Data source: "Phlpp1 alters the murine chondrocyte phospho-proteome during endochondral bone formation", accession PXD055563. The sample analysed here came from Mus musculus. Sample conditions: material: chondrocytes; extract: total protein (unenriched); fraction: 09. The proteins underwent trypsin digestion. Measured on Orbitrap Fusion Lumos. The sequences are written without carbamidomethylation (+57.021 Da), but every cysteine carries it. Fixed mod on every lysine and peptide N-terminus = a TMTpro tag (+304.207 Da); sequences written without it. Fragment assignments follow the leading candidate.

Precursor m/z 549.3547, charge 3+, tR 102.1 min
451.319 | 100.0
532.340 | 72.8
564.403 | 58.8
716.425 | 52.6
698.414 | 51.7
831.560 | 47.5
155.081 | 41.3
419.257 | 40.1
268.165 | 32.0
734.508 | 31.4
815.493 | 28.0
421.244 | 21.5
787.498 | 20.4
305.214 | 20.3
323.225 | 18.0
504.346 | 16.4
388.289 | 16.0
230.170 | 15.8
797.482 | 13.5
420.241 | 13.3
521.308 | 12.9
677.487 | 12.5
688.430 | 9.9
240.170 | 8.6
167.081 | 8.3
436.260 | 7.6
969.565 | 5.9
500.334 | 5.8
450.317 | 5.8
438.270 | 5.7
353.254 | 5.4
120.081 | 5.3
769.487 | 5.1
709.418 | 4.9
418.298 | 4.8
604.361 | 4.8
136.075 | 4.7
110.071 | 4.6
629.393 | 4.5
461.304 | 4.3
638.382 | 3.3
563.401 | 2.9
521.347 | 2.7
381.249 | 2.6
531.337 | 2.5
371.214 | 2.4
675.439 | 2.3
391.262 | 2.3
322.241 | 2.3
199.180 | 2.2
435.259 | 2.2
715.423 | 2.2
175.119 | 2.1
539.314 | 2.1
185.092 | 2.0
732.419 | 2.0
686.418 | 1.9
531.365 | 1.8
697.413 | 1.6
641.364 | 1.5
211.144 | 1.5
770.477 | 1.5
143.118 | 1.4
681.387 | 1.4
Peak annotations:
| m/z | ion |
|---|---|
| 451.319 | y1 +K |
| 564.403 | y2 +L |
| 677.487 | y3 +L |
| 734.508 | y4 +G |
| 831.560 | y5 +P |
| 419.257 | b1 +N |
| 532.340 | b2 +L |
| 629.393 | b3 +P |
| 716.425 | b4 +S |
| 815.493 | b5 +V |
| 969.565 | b7 +PG |
| 698.414 | b4-H2O |
| 797.482 | b5-H2O |
| 391.262 | a1 |
| 504.346 | a2 |
| 688.430 | a4 |
| 787.498 | a5 |
| 155.081 | internal PG |
| 167.081 | internal PS-H2O |
| 185.092 | internal PS |
| 211.144 | internal LP |
| 268.165 | internal PGL |
| 381.249 | internal PGLL |
| 305.214 | cleaved tag |
Rank 1: NLPSVPGLLK (confident)
Mods: only the fixed ones; Mass error: -0.1 ppm; Bond coverage: 9 of 9; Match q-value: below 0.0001; From protein: Amine oxidase [flavin-containing] A (Maoa, Q64133); Location: 494-503; Species: Mus musculus